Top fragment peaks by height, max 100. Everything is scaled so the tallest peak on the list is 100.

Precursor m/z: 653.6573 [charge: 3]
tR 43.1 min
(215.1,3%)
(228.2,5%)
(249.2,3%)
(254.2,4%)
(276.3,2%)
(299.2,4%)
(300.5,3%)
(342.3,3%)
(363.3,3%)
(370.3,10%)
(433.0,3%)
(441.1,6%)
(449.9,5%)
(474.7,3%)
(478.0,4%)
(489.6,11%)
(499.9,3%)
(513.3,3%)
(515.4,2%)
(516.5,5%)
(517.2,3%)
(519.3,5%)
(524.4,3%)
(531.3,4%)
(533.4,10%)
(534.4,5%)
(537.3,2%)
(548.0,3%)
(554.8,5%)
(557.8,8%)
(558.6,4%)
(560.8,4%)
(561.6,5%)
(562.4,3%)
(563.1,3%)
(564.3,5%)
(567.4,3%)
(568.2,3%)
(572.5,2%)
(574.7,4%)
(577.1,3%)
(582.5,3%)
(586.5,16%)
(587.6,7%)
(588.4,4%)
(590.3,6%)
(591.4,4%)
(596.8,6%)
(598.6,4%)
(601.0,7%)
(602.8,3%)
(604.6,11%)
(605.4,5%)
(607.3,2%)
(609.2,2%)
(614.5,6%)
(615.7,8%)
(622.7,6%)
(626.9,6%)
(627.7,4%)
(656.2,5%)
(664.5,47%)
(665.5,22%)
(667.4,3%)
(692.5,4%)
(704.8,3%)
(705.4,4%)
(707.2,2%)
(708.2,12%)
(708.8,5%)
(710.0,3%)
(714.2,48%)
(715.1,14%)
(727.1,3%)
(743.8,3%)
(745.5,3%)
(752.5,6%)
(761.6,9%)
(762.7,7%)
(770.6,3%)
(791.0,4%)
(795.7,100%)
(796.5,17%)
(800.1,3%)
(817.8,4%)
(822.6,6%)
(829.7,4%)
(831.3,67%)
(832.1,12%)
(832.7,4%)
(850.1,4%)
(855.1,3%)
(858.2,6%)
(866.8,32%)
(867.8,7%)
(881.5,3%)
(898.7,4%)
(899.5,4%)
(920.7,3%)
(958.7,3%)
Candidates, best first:
  GGLAAYVGVGTDHPGGHHTR - 99%
Modified residues: none
Formula: C84H127N29O26
Theoretical neutral mass: 1957.9507 Da
Mass error: -0.3 ppm
Intensity explained: 46%
Bond coverage: 7 of 19
Observed mass: 1957.950 Da
Peak identities: 276.3 (y2) | 761.6 (y7) | 586.5 (y11^2) | 714.2 (y14^2) | 795.7 (y15^2) | 831.3 (y16^2) | 866.8 (y17^2) | 228.2 (b3) | 299.2 (b4) | 370.3 (b5) | 533.4 (b6) | 604.6 (a7) | 664.5 (y6 or y13^2)

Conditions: The analysed material came from Haloferax volcanii. Conditions of this sample: material: cytoplasmic extract, nickel affinity eluate; extract: His6-tag co-affinity isolation, tryptic digest. Proteolysis: trypsin. The mass spectrometer used was LTQ Orbitrap Velos, with CID as the fragmentation method. Expect fragment mass errors of up to 0.5 m/z.